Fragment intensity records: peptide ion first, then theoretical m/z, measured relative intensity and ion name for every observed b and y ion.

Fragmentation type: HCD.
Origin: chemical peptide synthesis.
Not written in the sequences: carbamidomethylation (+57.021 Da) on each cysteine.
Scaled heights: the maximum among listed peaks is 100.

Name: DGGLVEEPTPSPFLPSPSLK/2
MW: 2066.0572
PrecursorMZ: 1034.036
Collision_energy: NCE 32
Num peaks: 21
147.1128 4 y1
173.0557 4 b2
230.0771 65 b3
343.1612 74 b4
442.2296 19 b5
444.2816 39 y4
531.3137 8 y5
571.2722 9 b6
585.3319 6 y11^2+
628.3665 100 y6
684.3821 4 y13^2+
700.3148 9 b7
741.4505 15 y7
898.4153 4 b9
985.5717 44 y9
1072.6038 7 y10
1169.6565 56 y11
1270.7042 5 y12
1367.7570 99 y13
1496.7996 8 y14
1625.8422 13 y15

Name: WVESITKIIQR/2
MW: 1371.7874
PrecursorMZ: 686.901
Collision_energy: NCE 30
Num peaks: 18
175.1190 13 y1
286.1550 38 b2
303.1775 8 y2
415.1976 13 b3
416.2616 13 y3
479.8058 15 y8^2+
502.2296 18 b4
529.3456 15 y4
544.3271 56 y9^2+
593.8613 31 y10^2+
657.4406 18 y5
758.4883 51 y6
844.4564 3 b7
871.5724 15 y7
957.5404 3 b8
958.6044 41 y8
1087.6470 100 y9
1186.7155 13 y10

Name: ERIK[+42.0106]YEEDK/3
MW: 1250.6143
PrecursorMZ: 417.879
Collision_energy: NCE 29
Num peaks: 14
147.1128 82 y1
262.1397 83 y2
285.1739 8 b4^2+
286.1510 36 b2
342.1478 3 y5^2+
391.1823 39 y3
427.2005 3 y6^2+
520.2249 63 y4
561.7931 7 y8^2+
569.3406 71 b4
683.2883 100 y5
732.4039 17 b5
853.3938 4 y6
861.4465 3 b6

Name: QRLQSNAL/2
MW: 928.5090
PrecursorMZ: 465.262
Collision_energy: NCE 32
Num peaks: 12
132.1019 80 y1
203.1390 59 y2
263.6584 10 b4^2+
285.1670 17 b2
307.1745 5 b5^2+
364.1959 14 b6^2+
398.2510 20 b3
399.7145 24 b7^2+
526.3096 45 b4
613.3416 30 b5
727.3846 100 b6
798.4217 51 b7

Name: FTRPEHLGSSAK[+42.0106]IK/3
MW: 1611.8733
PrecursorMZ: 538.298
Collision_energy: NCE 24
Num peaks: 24
147.1128 8 y1
260.1969 3 y2
384.6930 88 b6^2+
405.2245 1 b3
423.2582 16 y8^2+
430.3024 1 y3
441.2350 67 b7^2+
469.7458 23 b8^2+
491.7876 6 y9^2+
501.3395 4 y4
513.2618 8 b9^2+
556.7778 4 b10^2+
588.3715 9 y5
592.2964 3 b11^2+
604.8353 5 y11^2+
631.3198 9 b5
675.4036 19 y6
677.3491 26 b12^2+
682.8859 3 y12^2+
732.4250 100 y7
733.4097 22 y13^2+
733.8912 16 b13^2+
768.3787 52 b6
845.5091 26 y8

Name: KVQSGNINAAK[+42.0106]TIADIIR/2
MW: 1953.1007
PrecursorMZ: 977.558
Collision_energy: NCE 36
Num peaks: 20
175.1190 33 y1
228.1707 5 b2
288.2030 5 y2
356.2292 8 b3
401.2871 79 y3
443.2613 5 b4
516.3140 7 y4
587.3511 19 y5
614.3256 7 b6
700.4352 8 y6
801.4828 37 y7
971.5884 27 y8
1042.6255 57 y9
1113.6626 50 y10
1227.7056 100 y11
1340.7897 28 y12
1454.8325 8 y13
1511.8540 30 y14
1598.8860 43 y15
1726.9446 8 y16

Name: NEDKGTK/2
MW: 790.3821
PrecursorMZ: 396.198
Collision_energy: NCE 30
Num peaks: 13
147.1128 33 y1
217.1421 1 y4^2+
244.0928 16 b2
248.1605 12 y2
274.6556 5 y5^2+
305.1819 56 y3
339.1768 10 y6^2+
359.1198 9 b3
433.2769 29 y4
544.2361 3 b5
548.3038 100 y5
645.2839 4 b6
677.3464 56 y6

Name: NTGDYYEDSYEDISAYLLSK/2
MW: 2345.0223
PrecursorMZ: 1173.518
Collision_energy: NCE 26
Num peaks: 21
147.1128 11 y1
216.0979 22 b2
234.1448 40 y2
347.2289 38 y3
388.1463 40 b4
460.3130 47 y4
551.2096 47 b5
623.3763 45 y5
694.4134 22 y6
714.2729 17 b6
781.4454 100 y7
843.3156 14 b7
894.5295 13 y8
958.3425 12 b8
1009.5565 38 y9
1065.9731 13 y18^2+
1138.5990 55 y10
1301.6624 37 y11
1388.6943 43 y12
1503.7213 50 y13
1632.7639 36 y14

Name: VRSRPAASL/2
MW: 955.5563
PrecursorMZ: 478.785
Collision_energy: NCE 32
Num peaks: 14
132.1019 47 y1
219.1339 92 y2
250.1586 7 b4^2+
256.1768 15 b2
290.1711 36 y3
334.2036 14 b6^2+
361.2082 51 y4
369.7221 25 b7^2+
413.2381 48 b8^2+
429.2512 25 y8^2+
458.2609 36 y5
499.3099 18 b4
614.3621 11 y6
701.3940 100 y7

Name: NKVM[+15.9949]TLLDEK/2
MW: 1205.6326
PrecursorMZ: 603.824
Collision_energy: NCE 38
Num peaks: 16
147.1128 69 y1
243.1452 74 b2
276.1554 100 y2
342.2136 65 b3
391.1823 60 y3
489.2490 11 b4
504.2664 48 y4
546.8021 20 y9^2+
590.2966 21 b5
617.3505 22 y5
703.3807 9 b6
718.3981 36 y6
816.4648 5 b7
865.4335 36 y7
931.4918 11 b8
964.5020 40 y8

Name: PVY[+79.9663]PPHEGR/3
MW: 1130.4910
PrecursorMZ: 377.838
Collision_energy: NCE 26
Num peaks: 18
175.1190 2 y1
197.1284 6 b2
232.1404 10 y2
249.6246 6 y4^2+
298.1510 14 y5^2+
346.6774 100 y6^2+
361.1830 24 y3
386.1649 5 b6^2+
440.1581 13 b3
450.6862 1 b7^2+
468.1922 46 y7^2+
498.2419 15 y4
517.7264 12 y8^2+
537.2109 7 b4
595.2947 26 y5
634.2637 3 b5
692.3475 26 y6
935.3771 1 y7